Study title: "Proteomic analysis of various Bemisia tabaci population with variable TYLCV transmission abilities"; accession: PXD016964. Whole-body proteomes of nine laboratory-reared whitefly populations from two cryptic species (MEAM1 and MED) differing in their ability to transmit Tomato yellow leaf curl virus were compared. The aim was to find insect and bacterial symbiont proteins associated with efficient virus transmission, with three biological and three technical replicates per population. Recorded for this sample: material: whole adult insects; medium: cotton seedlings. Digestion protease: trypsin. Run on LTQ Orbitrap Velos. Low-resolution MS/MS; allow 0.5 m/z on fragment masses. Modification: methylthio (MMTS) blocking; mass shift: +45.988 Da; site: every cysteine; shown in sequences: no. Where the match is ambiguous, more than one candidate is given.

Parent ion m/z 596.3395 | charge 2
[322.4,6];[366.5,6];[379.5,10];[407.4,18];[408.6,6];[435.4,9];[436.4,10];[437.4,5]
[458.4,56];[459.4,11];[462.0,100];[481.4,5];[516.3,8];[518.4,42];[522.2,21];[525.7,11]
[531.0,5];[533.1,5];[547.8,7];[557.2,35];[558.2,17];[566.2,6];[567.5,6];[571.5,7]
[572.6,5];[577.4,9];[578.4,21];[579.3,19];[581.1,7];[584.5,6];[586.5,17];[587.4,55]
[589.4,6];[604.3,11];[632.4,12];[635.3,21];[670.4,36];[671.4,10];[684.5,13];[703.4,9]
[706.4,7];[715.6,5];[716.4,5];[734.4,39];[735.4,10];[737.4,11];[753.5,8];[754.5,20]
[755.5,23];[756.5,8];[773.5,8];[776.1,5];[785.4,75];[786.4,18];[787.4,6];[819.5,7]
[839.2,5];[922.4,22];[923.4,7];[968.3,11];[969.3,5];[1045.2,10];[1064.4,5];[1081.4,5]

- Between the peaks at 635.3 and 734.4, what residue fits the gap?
  The residue matching the gap of 99.1 is valine (V), residue mass 99.1.

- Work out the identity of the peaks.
  458.4 y3; 557.2 y4; 670.4 y5; 785.4 y6; 922.4 y7; 462.0 y7^2; 518.4 y8^2; 522.2 b5; 635.3 b6; 734.4 b7; 716.4 b7-H2O; 706.4 a7; 587.4 precursor-H2O^2; 459.4 y3 M+1; 558.2 y4 M+1; 671.4 y5 M+1; 735.4 b7 M+1; 786.4 y6 M+1; 923.4 y7 M+1

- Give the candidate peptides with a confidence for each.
  - GVIHDIVPWR	probable

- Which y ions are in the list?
  y3, y4, y5, y6, y7 and y8.